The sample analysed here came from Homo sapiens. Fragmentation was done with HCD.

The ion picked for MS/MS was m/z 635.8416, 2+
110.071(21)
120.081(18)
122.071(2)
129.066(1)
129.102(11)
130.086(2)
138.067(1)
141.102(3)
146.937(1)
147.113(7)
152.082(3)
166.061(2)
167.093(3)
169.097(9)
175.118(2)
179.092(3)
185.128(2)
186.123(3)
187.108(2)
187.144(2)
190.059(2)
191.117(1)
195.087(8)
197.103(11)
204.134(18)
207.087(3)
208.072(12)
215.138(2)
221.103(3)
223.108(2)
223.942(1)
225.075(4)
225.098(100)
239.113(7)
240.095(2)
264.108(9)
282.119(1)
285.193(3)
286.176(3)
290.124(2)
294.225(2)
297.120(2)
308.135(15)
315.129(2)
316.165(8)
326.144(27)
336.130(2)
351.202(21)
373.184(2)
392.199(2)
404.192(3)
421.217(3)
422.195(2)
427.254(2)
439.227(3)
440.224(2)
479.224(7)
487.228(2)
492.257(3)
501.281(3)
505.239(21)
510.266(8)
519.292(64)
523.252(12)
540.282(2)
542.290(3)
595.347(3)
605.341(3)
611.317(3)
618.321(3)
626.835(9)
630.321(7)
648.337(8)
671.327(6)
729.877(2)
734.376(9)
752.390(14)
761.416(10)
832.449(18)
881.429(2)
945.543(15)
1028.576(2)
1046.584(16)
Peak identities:
y1 +K: 147.113
y2 +G: 204.134
y3 +F: 351.202
y5 +PA: 519.292
y6 +E: 648.337
y7 +L: 761.416
y8 +A: 832.449
y9 +L: 945.543
y10 +T: 1046.584
b2 +SH: 225.098
b3 +T: 326.144
b4 +L: 439.227
b5 +A: 510.266
b7 +LE: 752.390
y1-H2O: 129.102
y1-NH3: 130.086
y2-H2O: 186.123
y2-NH3: 187.108
y6-H2O: 630.321
y10-H2O: 1028.576
b2-H2O: 207.087
b3-H2O: 308.135
b4-H2O: 421.217
b5-H2O: 492.257
b6-H2O: 605.341
b7-H2O: 734.376
a2: 197.103
prec-H2O^2+: 626.835
internal-PA-CO: 141.102
internal-PA: 169.097
internal-LA: 185.128
internal-TL-CO: 187.144
internal-TL: 215.138
internal-HT-H2O: 221.103
internal-HT: 239.113
internal-TLA: 286.176
internal-PAF: 316.165
internal-PAFG: 373.184
internal-LALE: 427.254
imm H: 110.071
imm F: 120.081
Call: SHTLALEPAFGK (0.99)
PTMs: none; Molecular formula: C58H91N15O17; Mass error: -2.4 ppm; Explained intensity: 76%; Taxon: Homo sapiens